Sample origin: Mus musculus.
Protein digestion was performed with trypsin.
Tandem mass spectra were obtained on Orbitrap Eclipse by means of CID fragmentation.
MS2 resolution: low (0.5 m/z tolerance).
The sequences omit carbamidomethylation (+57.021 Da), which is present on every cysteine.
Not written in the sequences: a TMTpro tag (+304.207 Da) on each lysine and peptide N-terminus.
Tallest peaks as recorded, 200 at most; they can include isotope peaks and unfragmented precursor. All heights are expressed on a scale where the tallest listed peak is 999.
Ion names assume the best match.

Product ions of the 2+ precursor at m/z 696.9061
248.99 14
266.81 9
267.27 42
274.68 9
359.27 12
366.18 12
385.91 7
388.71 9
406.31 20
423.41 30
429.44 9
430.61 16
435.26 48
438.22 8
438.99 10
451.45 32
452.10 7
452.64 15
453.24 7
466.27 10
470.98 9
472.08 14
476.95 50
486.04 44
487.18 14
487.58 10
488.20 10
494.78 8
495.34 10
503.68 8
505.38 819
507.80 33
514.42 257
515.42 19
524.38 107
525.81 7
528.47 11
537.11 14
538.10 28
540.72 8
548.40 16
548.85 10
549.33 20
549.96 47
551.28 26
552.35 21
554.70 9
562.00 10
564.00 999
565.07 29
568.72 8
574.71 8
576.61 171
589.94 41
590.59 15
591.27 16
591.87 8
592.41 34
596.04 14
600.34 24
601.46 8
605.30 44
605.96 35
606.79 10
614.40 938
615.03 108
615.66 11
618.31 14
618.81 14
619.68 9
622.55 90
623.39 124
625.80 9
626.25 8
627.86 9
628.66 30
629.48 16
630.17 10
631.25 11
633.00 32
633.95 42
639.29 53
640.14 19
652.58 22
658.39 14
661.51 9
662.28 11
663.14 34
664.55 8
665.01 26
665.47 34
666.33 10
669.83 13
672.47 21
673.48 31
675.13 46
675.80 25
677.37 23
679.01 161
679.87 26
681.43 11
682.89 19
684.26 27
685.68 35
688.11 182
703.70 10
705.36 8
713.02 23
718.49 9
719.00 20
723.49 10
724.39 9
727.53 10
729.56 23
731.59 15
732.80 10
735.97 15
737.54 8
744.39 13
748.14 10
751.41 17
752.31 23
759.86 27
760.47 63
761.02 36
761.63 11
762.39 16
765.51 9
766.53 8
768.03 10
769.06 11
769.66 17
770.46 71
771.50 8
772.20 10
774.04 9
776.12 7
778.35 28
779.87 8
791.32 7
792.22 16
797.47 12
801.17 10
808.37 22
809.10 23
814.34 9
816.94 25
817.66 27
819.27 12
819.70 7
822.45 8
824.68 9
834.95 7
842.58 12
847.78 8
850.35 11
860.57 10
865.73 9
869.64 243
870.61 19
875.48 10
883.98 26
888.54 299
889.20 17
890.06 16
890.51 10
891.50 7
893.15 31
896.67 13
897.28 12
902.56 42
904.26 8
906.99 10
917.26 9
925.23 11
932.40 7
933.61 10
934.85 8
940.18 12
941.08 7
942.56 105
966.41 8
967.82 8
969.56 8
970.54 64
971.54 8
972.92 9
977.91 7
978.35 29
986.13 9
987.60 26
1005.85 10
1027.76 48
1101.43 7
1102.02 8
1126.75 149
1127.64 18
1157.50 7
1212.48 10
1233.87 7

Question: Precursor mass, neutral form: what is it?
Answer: A neutral mass of 1391.798 Da follows from (m/z − 1.00728) × 2.

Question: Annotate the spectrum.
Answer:
267.27 → y_2
423.41 → y_4
505.38 → b_2
524.38 → y_5
605.30 → y_6-H2O
623.39 → y_6
688.11 → prec-H2O^2+
770.46 → b_5
771.50 → b_5 isotope
869.64 → b_6
870.61 → b_6 isotope
888.54 → y_9
942.56 → a_7
970.54 → b_7
971.54 → b_7 isotope
987.60 → y_10
1027.76 → b_8
1126.75 → b_9
1127.64 → b_9 isotope

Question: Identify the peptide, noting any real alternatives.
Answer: TVPPAVTGVTF 99%

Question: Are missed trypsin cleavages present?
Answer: Zero missed sites.